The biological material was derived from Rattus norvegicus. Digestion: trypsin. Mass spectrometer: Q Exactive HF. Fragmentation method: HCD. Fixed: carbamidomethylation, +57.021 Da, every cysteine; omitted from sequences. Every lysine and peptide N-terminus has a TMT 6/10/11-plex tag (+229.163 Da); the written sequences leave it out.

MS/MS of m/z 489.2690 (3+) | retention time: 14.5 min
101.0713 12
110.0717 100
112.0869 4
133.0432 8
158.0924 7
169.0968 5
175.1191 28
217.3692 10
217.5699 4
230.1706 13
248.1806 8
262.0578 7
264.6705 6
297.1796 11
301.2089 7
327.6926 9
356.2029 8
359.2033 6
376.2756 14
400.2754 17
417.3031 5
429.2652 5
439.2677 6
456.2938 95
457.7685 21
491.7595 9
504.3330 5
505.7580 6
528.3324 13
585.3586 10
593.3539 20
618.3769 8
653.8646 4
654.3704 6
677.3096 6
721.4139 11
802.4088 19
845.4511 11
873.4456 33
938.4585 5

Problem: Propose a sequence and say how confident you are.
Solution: AVQGCGAHPALR
Confidence: near certain, 99%
Other contenders: -

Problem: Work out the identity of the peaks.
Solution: 101.07 = imm(Q); 110.07 = imm(H); 112.09 = imm(R-17); 133.04 = imm(C(cam)); 158.09 = y1-17; 169.10 = PA internal; 175.12 = y1; 230.17 = whole tag; 297.18 = y5^2; 301.21 = b1; 400.28 = b2; 439.27 = y4-17; 456.29 = y4; 505.76 = b8^2; 528.33 = b3; 585.36 = b4; 593.35 = y5; 721.41 = y7; 802.41 = b6; 845.45 = a7; 873.45 = b7; 938.46 = y9

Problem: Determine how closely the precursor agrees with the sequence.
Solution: The error is +2.0 ppm, given a calculated m/z of 489.2680.

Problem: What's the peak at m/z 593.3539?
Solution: For m/z 593.3539, the assignment is y5: the last 5 residues (HPALR), charge 1+.